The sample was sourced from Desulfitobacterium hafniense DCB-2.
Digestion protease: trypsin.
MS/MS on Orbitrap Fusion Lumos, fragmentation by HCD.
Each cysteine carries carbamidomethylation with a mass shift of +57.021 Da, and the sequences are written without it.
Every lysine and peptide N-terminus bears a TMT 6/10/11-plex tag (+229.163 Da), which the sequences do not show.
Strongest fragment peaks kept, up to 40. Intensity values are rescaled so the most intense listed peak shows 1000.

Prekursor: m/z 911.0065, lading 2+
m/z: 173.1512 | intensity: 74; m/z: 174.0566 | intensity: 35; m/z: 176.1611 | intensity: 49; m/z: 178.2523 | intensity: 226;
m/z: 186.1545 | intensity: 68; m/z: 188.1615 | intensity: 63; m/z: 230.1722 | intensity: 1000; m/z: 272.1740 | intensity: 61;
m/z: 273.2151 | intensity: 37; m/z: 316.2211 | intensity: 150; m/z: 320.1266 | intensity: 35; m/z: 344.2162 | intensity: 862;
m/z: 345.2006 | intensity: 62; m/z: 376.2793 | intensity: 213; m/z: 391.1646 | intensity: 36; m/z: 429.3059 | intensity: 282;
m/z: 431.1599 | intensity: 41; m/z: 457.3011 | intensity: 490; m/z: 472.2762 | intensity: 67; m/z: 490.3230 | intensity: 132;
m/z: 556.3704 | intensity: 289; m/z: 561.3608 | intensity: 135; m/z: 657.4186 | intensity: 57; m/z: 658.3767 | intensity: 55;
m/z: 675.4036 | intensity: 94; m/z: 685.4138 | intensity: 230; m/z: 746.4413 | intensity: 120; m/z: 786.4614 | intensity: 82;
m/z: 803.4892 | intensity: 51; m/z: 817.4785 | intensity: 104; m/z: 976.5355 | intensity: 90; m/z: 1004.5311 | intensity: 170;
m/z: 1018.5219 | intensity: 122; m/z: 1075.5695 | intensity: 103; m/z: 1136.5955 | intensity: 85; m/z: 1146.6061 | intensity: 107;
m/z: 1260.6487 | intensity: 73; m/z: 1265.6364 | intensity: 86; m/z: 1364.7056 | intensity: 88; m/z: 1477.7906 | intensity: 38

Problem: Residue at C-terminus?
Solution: K (lysine).

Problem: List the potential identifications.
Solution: NIVETW(+31.99)AANANK, probability 90%

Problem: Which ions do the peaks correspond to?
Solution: whole tag at 230.1722; a1+ at 316.2211; TW(+31.99) internal at 320.1266; b1+ at 344.2162; y1+ at 376.2793; TW(+31.99)A internal at 391.1646; a2+ at 429.3059; b2+ at 457.3011; y2+ at 490.3230; b3+ at 556.3704; y3+ at 561.3608; a4+ at 657.4186; y4-NH3+ at 658.3767; y4+ at 675.4036; b4+ at 685.4138; y5+ at 746.4413; b5+ at 786.4614; y6+ at 817.4785; a6+ at 976.5355; b6+ at 1004.5311; y7-NH3+ at 1018.5219; b7+ at 1075.5695; y8+ at 1136.5955; b8+ at 1146.6061; b9+ at 1260.6487; y9+ at 1265.6364; y10+ at 1364.7056; y11+ at 1477.7906

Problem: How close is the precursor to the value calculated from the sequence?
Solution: Calculation gives m/z 910.9990, hence an error of +8.3 ppm.